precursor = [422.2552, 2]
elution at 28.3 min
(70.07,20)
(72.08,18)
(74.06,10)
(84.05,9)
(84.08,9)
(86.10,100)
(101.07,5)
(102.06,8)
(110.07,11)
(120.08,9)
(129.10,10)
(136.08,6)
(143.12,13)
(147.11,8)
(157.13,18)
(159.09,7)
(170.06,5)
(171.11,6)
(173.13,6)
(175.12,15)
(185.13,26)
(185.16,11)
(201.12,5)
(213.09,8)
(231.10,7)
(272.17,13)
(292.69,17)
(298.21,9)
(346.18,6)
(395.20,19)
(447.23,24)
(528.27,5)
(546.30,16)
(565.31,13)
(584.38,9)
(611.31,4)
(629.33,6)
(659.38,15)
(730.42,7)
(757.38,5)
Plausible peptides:
#1 IALVTGGGR, very strong, 99%
Elemental formula: C36H66N12O11 | Precursor error: -1.8 ppm | Share of listed intensity explained: 53% | Bond coverage: 6 of 8 | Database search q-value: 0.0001 | Organism: Paracoccus denitrificans | Observed mass: 842.496 Da | Residues the ladder does not order: none
Peak identities:
imm. L/I: 86.10
b2: 185.13
y5: 447.23
a2: 157.13
imm. V: 72.08
y6: 546.30
y7: 659.38
y1: 175.12
imm. T: 74.06
b3: 298.21
y8: 730.42
y4: 346.18
int. VT-CO: 173.13
int. VT: 201.12

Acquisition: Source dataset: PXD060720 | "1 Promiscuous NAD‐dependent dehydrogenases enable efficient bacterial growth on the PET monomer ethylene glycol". Taxon: Paracoccus denitrificans SD1. Sample details: material: cells. Peptides were produced with trypsin as the protease. Instrument used: Orbitrap Exploris 480. Fragmentation used: HCD.